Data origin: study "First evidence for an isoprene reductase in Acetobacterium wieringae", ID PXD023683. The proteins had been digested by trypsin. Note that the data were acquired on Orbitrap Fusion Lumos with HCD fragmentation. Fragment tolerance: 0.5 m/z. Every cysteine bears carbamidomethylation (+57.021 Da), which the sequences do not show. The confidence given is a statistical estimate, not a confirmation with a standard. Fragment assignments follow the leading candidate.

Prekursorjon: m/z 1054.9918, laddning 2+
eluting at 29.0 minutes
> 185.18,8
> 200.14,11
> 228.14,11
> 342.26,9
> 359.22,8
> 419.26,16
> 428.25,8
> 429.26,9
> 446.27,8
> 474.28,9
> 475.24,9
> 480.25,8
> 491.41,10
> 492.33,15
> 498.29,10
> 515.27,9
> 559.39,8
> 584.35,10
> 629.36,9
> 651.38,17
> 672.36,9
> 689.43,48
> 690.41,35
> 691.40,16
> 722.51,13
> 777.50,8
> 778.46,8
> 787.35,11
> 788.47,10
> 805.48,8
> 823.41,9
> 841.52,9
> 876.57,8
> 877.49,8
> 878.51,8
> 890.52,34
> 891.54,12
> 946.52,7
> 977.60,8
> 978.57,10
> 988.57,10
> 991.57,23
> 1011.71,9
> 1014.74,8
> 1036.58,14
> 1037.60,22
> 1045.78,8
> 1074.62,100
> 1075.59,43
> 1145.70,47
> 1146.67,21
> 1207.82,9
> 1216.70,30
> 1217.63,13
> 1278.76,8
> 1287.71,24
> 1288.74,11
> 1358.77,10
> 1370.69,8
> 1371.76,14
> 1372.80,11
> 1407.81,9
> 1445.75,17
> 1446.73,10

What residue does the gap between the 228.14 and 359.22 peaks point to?
A gap of 131.08 fits methionine (M), residue mass 131.04.

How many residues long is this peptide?
Its length is 22 residues.

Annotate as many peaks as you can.
200.14	a2
228.14	b2
342.26	b3-NH3
359.22	b3
428.25	b4-H2O
429.26	b4-NH3
446.27	b4
474.28	y5-NH3
491.41	y5
515.27	b5-H2O
651.38	y6
722.51	y7
805.48	b8-NH3
890.52	y9
891.54	y9 13C
946.52	b10-H2O
977.60	y10
1074.62	y11
1075.59	y11 13C
1145.70	y12
1146.67	y12 13C
1216.70	y13
1217.63	y13 13C
1287.71	y14
1288.74	y14 13C
1358.77	y15
1370.69	b15-NH3
1445.75	y16
1446.73	y16 13C

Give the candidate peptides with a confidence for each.
QVMSSMSAAAAPSPAACGTVSK
ID confidence: 0.99
Not ruled out: nothing close

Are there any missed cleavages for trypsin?
The peptide contains none.

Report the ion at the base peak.
The identity of the m/z 1074.62 peak is y11: the last 11 residues (PSPAACGTVSK), charge 1+.